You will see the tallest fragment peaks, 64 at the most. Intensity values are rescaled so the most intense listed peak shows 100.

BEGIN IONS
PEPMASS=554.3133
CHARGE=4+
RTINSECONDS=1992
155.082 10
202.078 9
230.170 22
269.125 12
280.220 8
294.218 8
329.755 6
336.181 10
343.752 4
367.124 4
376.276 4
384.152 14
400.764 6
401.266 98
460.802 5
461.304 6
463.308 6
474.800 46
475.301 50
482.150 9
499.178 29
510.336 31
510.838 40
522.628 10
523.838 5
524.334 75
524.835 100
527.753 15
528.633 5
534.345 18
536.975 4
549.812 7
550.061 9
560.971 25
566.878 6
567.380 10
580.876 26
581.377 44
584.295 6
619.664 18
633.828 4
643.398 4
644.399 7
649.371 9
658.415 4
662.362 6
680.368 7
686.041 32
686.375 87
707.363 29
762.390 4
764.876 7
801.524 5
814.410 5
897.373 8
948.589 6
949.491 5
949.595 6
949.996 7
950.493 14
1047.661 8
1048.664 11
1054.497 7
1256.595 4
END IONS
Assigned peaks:
401.266 b3(2+)
524.334 b5(2+)
475.301 b4(2+) 13C
474.800 b4(2+)
707.363 y11(2+)
580.876 b6(2+)
230.170 intact tag
534.345 y3
527.753 y8(2+)
384.152 PGND internal
269.125 PGN internal
1048.664 b5 13C
336.181 y4(2+)
550.061 p-NH3(4+)
1047.661 b5
294.218 b1(2+)
764.876 y12(2+)
1054.497 y8
549.812 p-H2O(4+)
463.308 y2
949.595 b4 13C
584.295 y9(2+)
948.589 b4
801.524 b3
814.410 y13(2+)
376.276 y1
343.752 b2(2+)
633.828 y10(2+)
ID: [+229.1629]-K[+229.1629]VDFVIPGNDDASK[+229.1629] and a sodium ion in place of a proton (+21.982 Da), position not fixed by the fragments (90%)

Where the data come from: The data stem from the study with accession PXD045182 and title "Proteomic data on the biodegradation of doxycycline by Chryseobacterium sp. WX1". The origin of the sample is Chryseobacterium sp. P567. Sample details: strain: WX1; material: cells; time: 24 h; medium: doxycycline degradation medium. Proteins were cut into peptides with trypsin. Fragmentation was carried out by HCD, with Orbitrap Exploris 480 as the instrument.